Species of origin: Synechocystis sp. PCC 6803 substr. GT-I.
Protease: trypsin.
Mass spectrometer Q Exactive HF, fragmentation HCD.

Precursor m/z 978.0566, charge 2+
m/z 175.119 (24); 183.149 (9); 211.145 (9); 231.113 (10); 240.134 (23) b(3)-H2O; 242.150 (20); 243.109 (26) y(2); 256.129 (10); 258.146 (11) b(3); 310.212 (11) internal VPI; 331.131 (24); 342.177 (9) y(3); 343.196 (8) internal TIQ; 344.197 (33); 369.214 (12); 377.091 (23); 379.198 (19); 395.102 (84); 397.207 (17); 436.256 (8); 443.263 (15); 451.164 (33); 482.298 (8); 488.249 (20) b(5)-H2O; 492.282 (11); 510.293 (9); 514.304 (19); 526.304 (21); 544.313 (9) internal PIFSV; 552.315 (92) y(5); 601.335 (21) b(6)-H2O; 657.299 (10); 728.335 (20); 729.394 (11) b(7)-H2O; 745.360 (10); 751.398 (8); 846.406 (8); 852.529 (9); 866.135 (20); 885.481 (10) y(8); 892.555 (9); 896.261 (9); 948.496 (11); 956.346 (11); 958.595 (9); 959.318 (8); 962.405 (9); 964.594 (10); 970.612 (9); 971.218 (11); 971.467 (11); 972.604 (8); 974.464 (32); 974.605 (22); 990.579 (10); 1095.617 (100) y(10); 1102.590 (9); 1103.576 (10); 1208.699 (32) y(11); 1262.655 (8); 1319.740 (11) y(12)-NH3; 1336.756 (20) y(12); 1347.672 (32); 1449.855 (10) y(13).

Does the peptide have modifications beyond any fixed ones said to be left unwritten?
None.

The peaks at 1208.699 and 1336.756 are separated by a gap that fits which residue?
The residue mass of glutamine (Q) is 128.059, which matches the gap of 128.057.

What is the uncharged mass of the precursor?
It is 1954.099 Da, since (m/z − 1.00728) × 2 gives that value.

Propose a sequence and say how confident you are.
GSLFTIQLPIFSVPIVHS
Match confidence: 99%
Competing matches: none found